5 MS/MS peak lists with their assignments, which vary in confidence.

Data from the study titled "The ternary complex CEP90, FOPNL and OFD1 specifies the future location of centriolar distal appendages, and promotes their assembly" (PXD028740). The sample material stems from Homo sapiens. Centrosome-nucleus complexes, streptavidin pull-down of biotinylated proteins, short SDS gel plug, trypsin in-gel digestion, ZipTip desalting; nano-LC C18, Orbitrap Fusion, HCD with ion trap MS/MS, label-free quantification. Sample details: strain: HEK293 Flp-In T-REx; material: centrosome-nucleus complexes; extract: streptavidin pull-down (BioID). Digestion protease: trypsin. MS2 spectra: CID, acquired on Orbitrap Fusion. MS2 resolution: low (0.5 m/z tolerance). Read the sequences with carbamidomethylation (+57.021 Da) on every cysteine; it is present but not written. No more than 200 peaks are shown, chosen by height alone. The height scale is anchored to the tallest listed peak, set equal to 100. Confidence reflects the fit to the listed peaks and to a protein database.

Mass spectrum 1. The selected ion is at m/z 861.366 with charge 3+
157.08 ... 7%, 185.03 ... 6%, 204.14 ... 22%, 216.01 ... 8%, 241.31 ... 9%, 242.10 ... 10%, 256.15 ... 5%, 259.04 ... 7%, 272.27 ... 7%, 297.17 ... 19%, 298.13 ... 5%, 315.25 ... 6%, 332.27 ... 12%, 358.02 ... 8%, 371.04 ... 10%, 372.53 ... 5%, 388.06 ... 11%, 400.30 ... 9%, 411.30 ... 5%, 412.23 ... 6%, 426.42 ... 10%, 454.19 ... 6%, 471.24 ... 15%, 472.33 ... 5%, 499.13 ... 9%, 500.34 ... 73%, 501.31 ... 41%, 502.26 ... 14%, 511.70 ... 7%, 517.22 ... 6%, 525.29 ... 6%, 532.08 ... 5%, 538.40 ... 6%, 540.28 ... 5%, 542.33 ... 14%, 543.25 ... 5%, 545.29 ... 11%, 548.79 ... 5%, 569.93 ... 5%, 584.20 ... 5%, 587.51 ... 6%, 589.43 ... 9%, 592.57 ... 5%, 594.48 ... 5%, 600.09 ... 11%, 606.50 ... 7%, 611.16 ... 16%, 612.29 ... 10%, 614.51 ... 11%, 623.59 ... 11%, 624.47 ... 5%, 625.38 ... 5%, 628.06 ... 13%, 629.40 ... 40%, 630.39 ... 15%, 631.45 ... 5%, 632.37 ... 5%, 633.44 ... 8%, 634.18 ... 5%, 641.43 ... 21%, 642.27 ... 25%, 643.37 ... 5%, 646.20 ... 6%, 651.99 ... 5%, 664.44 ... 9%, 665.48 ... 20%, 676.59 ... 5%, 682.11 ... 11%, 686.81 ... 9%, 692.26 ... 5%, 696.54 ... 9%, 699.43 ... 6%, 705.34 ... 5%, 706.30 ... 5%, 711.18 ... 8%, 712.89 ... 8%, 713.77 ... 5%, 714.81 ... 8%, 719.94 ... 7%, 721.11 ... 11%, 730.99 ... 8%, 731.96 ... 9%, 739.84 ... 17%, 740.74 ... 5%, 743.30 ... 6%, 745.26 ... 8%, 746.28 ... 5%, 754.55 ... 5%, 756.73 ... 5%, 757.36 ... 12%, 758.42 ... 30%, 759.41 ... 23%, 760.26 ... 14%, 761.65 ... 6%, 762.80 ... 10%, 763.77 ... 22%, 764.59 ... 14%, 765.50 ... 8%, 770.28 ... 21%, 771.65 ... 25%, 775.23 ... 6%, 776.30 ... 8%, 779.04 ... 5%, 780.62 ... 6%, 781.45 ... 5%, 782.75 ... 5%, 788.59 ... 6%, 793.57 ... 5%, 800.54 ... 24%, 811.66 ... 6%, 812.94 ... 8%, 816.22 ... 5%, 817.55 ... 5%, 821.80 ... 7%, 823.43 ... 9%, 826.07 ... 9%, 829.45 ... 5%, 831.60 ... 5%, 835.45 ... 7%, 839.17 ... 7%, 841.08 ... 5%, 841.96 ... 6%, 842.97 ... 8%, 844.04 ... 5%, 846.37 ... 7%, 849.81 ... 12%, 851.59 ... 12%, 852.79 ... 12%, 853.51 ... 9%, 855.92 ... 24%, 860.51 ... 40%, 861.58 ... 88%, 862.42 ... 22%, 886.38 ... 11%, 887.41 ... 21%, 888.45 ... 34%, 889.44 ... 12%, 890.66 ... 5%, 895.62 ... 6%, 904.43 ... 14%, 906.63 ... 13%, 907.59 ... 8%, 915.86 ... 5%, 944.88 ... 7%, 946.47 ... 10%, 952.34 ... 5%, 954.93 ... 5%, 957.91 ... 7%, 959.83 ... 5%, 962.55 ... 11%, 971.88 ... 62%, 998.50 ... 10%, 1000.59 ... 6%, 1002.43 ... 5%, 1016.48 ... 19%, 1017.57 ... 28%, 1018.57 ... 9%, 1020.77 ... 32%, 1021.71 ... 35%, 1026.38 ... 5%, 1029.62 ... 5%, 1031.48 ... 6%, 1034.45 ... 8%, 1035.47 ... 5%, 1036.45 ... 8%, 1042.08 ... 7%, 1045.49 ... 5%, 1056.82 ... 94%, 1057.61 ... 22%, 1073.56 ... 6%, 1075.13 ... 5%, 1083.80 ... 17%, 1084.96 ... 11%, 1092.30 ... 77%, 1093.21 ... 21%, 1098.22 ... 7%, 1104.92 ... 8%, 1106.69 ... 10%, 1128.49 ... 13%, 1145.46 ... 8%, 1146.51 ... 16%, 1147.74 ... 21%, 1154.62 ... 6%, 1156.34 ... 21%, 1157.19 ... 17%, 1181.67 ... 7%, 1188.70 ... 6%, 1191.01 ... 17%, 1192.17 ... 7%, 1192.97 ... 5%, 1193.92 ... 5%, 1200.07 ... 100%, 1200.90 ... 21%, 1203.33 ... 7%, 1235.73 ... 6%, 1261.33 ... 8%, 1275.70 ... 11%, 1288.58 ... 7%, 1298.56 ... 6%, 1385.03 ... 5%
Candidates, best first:
- ALSQAAVEEEEEEEEEEEPAQGK, carrying a sodium ion in place of a proton (+21.982 Da) at an undetermined site, fairly confident
Neutral mass: 2581.076 Da
Peak assignments: y2+ = 204.14, b3+ = 272.27, y3+ = 332.27, b4+ = 400.30, b5+ = 471.24, b5+ isotope = 472.33, y5+ = 500.34, b6-NH3+ = 525.29, b6+ = 542.33, b6+ isotope = 543.25, y6+ = 629.40, y6+ isotope = 630.39, b7+ = 641.43, y7+ = 758.42, y8+ = 887.41, y9-H2O+ = 998.50, y9+ = 1016.48, y17++ = 1020.77, y18++ = 1056.82, y19++ = 1092.30, y10-NH3+ = 1128.49, y10+ = 1145.46, y20++ = 1156.34

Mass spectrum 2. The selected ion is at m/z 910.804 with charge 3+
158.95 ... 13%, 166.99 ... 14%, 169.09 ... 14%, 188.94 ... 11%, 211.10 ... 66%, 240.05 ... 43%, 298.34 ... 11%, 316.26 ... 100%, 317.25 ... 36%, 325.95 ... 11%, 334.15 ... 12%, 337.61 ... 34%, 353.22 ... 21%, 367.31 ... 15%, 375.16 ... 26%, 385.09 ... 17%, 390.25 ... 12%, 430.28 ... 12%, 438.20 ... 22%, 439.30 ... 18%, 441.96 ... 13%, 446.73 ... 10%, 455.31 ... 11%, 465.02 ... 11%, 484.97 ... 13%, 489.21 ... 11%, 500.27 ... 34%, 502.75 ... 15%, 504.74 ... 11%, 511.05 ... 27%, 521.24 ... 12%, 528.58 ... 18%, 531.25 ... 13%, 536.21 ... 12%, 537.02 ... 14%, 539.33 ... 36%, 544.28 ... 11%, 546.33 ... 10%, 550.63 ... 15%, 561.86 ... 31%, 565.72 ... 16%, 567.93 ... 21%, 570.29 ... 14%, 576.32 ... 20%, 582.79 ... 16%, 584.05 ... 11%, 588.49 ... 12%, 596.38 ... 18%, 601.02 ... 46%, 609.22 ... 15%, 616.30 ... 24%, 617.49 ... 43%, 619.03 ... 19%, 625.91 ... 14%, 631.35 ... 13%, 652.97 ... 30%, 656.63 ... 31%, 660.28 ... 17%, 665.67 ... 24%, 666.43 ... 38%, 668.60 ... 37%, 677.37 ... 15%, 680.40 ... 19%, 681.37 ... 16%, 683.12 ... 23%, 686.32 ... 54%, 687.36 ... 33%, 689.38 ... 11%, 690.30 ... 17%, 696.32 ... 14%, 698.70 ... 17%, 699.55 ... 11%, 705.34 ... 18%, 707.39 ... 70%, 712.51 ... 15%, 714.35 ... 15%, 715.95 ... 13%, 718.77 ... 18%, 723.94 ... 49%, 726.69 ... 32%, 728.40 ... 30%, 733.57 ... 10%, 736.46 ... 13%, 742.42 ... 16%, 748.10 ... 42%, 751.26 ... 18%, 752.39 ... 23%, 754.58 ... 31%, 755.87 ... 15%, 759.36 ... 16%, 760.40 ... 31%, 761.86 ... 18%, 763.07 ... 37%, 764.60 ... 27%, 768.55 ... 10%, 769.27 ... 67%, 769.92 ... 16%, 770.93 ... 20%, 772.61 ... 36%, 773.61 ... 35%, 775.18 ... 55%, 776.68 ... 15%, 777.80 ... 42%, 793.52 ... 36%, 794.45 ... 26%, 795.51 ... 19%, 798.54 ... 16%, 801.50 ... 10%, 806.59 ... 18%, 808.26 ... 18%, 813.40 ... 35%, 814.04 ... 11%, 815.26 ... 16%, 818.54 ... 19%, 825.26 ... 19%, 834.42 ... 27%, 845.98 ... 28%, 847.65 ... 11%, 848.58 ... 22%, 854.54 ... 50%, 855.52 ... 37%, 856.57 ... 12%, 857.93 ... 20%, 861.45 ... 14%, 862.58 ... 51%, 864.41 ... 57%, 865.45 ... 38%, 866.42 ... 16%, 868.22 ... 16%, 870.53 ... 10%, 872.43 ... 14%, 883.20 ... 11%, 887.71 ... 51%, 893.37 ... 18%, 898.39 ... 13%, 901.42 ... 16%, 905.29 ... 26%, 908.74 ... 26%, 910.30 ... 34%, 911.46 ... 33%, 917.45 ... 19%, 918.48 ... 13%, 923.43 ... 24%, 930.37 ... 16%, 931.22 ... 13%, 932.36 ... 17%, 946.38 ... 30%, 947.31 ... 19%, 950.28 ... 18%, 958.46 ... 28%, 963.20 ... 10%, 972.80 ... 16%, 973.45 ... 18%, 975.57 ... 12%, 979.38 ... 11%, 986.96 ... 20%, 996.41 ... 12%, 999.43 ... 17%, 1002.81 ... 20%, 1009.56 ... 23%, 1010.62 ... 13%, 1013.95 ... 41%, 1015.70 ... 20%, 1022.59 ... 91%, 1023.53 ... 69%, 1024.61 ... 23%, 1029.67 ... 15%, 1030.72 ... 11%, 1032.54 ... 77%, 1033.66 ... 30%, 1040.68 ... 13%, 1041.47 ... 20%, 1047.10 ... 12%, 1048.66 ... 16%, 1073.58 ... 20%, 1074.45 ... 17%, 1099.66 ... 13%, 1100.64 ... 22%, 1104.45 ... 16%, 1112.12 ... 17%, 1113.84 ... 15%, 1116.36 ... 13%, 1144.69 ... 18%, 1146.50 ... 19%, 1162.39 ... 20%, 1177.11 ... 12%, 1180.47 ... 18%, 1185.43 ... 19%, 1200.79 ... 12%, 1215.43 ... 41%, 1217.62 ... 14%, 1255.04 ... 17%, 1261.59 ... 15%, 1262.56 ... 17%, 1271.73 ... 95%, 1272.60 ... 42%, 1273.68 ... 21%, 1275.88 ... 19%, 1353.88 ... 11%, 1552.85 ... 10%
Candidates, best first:
- MPEAAPPVAPAPAAPTPAAPAPAPSWPLS, fairly confident
Calculated monoisotopic mass: 2729.3887 Da; Backbone bonds with an ion: 9 of 28; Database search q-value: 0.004; Neutral mass: 2729.390 Da; Order not fixed by the main ion series: M1-A5, P6-V8, P10-A11, P12-A14, P15-A19, P20-A21, P22-A23, P24-W26, P27-S29
Peak assignments: b2-H2O+ = 211.10, y3+ = 316.26, b5+ = 500.27, y6+ = 686.32, b17-H2O++ = 775.18, b8+ = 793.52, y8+ = 854.54, b9+ = 864.41, b9+ isotope = 865.45, y10+ = 1022.59, y10+ isotope = 1023.53, b11+ = 1032.54, b11+ isotope = 1033.66, b14+ = 1271.73, b14+ isotope = 1272.60

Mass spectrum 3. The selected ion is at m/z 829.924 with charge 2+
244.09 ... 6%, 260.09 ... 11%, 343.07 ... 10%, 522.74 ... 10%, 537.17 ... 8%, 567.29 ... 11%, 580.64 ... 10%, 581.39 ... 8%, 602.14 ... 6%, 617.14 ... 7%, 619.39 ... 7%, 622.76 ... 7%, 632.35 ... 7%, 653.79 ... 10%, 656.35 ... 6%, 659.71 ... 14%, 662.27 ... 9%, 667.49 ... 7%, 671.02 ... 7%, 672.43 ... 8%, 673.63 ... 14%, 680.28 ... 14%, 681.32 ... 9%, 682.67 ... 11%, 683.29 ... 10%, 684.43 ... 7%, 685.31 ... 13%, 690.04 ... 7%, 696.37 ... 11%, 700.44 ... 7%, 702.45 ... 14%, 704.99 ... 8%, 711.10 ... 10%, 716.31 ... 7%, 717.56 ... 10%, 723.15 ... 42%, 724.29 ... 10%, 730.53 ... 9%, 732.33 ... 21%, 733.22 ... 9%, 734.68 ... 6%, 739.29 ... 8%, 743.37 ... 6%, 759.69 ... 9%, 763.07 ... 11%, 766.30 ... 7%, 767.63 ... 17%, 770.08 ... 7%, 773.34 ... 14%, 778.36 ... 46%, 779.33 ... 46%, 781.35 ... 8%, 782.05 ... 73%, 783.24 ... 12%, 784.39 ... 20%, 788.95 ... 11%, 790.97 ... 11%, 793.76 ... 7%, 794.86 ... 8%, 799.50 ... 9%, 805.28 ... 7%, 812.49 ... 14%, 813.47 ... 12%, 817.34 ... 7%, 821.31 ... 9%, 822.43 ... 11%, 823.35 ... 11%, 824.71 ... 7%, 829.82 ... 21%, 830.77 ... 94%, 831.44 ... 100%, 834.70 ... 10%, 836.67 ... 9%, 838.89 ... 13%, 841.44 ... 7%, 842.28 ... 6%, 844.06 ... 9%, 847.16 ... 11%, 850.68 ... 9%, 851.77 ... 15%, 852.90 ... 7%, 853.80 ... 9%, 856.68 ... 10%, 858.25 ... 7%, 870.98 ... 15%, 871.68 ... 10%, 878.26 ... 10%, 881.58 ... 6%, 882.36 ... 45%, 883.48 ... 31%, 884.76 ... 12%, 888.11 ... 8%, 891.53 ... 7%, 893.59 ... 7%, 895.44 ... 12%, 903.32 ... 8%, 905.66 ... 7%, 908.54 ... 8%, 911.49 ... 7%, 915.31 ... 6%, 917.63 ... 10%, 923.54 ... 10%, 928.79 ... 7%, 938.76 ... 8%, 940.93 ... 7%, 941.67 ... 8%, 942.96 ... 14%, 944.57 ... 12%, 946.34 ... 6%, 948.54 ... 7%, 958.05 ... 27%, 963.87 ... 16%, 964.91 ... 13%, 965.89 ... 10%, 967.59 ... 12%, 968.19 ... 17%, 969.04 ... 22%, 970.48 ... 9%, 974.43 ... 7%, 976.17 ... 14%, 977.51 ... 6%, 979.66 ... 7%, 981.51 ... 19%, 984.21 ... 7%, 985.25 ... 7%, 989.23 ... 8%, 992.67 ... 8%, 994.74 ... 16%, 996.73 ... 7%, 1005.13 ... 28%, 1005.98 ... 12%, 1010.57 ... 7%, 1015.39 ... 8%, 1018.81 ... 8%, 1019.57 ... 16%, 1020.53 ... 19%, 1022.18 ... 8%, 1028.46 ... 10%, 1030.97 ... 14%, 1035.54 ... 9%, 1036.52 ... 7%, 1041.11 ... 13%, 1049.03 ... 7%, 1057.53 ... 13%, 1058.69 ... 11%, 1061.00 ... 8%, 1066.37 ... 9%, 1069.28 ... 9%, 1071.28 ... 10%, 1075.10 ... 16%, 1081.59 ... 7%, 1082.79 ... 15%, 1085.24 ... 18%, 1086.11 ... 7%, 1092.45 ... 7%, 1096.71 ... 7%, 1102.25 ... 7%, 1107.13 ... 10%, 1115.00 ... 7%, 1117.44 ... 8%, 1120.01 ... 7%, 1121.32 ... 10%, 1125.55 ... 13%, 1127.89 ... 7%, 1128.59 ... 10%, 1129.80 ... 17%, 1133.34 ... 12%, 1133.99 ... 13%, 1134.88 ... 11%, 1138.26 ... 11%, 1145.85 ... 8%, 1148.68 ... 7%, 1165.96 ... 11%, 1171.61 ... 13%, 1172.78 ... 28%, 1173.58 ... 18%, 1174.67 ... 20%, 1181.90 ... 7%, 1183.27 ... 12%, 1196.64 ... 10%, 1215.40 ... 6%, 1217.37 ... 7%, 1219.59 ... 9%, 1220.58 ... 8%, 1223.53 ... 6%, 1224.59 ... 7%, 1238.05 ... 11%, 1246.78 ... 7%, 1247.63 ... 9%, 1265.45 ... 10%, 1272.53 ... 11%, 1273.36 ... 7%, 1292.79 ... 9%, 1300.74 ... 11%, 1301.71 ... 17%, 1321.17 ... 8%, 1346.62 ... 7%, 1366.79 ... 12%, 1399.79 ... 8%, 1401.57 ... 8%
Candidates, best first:
- MQVQDILEQNEALK, tentative
Neutral mass: 1657.833 Da
Peak assignments: b2+ or y2+ = 260.09, b5+ = 602.14, y6+ = 702.45, y8+ = 944.57, y9+ = 1057.53, y10+ = 1172.78, y10+ isotope = 1173.58, y11+ = 1300.74

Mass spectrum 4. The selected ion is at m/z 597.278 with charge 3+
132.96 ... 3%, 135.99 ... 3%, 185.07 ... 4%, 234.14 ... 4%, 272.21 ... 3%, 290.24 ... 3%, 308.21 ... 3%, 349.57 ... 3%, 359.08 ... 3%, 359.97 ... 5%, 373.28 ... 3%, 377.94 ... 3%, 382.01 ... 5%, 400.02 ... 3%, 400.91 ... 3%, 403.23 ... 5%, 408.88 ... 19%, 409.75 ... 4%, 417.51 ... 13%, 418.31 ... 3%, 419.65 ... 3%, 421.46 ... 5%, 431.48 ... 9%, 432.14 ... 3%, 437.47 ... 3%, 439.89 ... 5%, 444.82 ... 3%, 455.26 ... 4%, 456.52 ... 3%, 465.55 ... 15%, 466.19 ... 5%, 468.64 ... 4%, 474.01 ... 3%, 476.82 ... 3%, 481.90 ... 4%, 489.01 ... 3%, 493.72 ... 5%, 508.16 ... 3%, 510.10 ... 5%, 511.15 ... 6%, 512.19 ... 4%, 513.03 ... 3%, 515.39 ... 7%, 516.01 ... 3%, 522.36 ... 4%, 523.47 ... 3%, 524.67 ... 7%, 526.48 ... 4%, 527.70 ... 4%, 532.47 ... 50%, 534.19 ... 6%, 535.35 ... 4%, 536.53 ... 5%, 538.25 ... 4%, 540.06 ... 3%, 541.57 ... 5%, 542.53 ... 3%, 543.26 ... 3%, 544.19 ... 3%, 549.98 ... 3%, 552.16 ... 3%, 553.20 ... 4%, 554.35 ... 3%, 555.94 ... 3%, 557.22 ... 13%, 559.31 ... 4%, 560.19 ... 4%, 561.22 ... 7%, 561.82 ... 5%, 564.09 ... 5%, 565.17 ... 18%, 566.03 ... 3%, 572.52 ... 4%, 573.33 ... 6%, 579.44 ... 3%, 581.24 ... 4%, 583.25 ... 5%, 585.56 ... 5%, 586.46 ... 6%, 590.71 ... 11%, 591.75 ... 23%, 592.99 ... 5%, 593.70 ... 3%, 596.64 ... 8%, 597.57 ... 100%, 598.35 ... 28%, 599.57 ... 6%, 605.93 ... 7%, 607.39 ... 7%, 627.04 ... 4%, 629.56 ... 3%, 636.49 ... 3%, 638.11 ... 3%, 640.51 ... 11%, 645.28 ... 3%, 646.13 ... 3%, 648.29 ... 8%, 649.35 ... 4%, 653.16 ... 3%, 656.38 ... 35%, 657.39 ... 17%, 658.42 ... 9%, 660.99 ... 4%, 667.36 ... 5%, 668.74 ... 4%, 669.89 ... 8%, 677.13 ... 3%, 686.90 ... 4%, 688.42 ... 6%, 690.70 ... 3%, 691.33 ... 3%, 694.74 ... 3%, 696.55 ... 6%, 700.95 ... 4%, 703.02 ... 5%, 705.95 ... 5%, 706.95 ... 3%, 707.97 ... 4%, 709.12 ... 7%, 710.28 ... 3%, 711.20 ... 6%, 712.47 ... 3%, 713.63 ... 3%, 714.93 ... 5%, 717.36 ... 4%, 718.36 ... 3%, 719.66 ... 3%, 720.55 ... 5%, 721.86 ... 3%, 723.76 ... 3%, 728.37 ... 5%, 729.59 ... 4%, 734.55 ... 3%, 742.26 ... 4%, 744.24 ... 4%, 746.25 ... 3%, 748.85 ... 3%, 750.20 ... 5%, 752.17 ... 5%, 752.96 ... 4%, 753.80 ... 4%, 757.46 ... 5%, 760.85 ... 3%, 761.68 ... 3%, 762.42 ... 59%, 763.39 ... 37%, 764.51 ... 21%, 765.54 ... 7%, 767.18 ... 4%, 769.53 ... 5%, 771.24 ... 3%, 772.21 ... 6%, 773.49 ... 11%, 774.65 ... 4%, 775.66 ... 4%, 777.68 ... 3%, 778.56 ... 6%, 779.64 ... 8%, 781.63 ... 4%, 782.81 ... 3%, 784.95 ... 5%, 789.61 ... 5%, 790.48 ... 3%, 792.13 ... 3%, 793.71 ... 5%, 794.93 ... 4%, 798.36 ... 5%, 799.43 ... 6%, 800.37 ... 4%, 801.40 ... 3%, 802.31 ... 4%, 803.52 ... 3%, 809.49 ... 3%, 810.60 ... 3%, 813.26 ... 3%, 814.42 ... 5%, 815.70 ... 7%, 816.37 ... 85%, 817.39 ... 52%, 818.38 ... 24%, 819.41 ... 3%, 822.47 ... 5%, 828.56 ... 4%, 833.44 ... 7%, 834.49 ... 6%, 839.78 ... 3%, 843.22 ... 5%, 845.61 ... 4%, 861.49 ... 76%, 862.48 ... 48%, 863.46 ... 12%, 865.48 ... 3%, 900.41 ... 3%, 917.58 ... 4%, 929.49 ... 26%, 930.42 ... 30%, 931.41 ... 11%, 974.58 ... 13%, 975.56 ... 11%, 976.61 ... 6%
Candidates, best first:
- AVHPAGDNVICGSYDSK, confident
Calculated monoisotopic mass: 1788.8101 Da; Backbone bonds with an ion: 6 of 16; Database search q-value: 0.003; Neutral mass: 1788.812 Da; Order not fixed by the main ion series: A1-H3, P4-D7, G12-K17
Peak assignments: b3+ = 308.21, y7++ = 408.88, b9++ = 431.48, y8++ = 465.55, b7+ = 648.29, b7+ isotope = 649.35, y6+ = 656.38, y6+ isotope = 657.39, b8+ = 762.42, b8+ isotope = 763.39, y7+ = 816.37, y7+ isotope = 817.39, b9+ = 861.49, b9+ isotope = 862.48, y8+ = 929.49, b10+ = 974.58

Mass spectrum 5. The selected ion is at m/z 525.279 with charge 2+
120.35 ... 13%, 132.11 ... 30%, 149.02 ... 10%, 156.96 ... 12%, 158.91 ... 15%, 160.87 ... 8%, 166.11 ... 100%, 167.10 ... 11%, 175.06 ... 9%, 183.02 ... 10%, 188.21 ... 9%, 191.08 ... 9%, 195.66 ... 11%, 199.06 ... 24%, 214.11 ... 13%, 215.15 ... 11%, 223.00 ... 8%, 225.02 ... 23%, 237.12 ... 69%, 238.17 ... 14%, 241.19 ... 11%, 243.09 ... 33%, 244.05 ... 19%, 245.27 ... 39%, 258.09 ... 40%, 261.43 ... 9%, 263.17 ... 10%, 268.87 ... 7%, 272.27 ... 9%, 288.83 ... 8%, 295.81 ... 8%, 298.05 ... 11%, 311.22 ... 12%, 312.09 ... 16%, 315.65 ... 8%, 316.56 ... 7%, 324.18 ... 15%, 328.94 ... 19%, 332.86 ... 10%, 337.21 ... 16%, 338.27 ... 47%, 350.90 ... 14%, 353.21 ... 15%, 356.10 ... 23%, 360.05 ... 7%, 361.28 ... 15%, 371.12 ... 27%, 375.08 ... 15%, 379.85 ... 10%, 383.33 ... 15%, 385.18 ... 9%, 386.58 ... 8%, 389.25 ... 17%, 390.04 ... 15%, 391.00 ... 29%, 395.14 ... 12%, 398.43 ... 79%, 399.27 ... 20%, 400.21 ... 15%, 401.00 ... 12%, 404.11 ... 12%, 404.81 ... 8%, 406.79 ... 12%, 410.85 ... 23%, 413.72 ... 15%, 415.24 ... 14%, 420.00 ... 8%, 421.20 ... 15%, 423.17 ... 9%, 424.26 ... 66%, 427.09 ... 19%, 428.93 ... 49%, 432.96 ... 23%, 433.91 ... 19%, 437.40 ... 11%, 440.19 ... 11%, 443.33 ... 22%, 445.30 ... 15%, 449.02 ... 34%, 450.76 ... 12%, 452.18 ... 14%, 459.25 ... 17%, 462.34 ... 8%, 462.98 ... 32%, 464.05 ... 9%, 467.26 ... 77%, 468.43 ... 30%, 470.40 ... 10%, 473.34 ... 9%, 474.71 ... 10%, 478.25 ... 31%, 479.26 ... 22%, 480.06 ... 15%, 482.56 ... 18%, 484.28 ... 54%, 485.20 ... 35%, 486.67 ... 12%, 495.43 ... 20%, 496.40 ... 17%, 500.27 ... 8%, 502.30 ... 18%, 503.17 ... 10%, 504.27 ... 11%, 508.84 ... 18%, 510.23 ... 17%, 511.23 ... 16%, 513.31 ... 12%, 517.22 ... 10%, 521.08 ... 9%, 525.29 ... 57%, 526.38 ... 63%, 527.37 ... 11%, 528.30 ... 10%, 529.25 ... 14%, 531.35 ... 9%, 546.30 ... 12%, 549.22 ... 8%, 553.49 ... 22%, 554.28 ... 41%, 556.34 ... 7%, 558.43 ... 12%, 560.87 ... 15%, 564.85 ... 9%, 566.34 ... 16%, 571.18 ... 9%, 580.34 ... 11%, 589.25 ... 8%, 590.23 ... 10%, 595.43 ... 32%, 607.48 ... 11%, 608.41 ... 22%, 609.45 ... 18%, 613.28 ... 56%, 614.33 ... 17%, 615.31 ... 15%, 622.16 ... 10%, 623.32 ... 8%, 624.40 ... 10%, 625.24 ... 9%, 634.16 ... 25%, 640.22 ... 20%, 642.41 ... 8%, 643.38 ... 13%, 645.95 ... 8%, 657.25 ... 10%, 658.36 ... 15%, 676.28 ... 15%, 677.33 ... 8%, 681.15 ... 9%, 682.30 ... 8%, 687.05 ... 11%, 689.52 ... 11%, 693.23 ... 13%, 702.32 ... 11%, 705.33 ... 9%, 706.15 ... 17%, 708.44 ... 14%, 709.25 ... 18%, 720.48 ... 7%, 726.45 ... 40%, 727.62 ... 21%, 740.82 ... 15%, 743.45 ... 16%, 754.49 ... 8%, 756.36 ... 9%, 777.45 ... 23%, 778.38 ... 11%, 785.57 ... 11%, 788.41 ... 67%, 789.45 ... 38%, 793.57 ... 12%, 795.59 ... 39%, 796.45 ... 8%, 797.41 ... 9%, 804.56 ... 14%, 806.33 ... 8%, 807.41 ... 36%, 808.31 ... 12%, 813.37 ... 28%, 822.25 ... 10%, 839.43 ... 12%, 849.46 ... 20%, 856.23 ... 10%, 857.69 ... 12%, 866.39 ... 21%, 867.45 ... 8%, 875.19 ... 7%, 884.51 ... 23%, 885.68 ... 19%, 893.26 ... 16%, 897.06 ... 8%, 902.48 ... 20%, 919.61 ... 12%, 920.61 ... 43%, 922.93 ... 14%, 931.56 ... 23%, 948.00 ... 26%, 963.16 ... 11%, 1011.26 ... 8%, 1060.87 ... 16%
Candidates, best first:
- ELLEQISAF, confident
Calculated monoisotopic mass: 1048.5441 Da; Backbone bonds with an ion: 6 of 8; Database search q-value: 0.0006; Neutral mass: 1048.543 Da; Order not fixed by the main ion series: L3-Q5
Peak assignments: y1+ = 166.11, y2+ = 237.12, b2+ = 243.09, y3+ = 324.18, b3-H2O+ = 338.27, b4-H2O+ = 467.26, b4-H2O+ isotope = 468.43, b5+ = 613.28, b5+ isotope = 614.33, b6+ = 726.45, b6+ isotope = 727.62, y7+ = 807.41, y7+ isotope = 808.31, b7+ = 813.37, b8+ = 884.51, y8+ = 920.61